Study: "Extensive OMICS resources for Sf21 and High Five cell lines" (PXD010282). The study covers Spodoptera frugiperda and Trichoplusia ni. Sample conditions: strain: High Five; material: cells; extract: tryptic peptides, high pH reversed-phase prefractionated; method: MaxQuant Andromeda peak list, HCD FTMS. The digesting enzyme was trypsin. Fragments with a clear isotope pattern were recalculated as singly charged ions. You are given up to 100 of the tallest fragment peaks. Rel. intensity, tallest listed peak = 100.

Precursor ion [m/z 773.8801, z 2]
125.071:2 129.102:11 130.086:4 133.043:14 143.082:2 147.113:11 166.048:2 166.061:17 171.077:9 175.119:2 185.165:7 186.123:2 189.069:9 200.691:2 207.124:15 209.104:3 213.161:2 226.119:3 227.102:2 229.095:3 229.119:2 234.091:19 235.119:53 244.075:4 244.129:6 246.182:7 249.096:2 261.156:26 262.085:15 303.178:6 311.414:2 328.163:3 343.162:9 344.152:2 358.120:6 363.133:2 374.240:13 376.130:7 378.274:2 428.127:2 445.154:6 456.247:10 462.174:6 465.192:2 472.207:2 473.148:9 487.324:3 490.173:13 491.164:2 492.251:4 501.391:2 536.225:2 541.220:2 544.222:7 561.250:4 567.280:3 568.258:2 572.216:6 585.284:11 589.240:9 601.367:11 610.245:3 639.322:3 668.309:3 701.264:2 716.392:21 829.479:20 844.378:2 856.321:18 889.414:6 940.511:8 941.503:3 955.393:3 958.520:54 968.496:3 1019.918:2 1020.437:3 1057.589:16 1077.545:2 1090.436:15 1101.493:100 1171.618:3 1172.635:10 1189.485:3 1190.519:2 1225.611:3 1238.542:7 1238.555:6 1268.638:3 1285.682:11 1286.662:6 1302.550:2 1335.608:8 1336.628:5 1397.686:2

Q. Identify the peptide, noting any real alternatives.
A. C[+57.0215]TNNVEIDNLLNK
Certainty: very strong, 99%

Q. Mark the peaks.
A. 958.52 y8, 261.16 y2, 716.39 y6, 829.48 y7, 234.09 a2, 1057.59 y9, 262.09 b2, 133.04 a1, 490.17 b4, 374.24 y3, 129.10 y1-H2O, 1285.68 y11, 601.37 y5, 147.11 y1, 456.25 NVEI internal, 473.15 b4-NH3, 589.24 b5, 343.16 NVE internal, 940.51 y8-H2O, 376.13 b3, 462.17 a4, 358.12 b3-H2O, 572.22 b5-NH3, 244.13 y2-NH3, 244.08 b2-H2O, 130.09 y1-NH3, 229.10 NN internal, 487.32 y4, 941.50 y8-NH3, 1268.64 y11-NH3, 328.16 NNV internal, 472.21 EIDN internal, 229.12 VE internal

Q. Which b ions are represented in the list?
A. b2, b3, b4 and b5.

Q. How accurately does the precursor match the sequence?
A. Computed m/z 773.8801, giving 0.0 ppm error.

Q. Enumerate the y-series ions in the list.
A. y1, y2, y3, y4, y5, y6, y7, y8, y9 and y11.

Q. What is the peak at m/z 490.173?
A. The ion observed at m/z 490.173 is b4. It represents the first 4 residues (CTNN), charge 1+.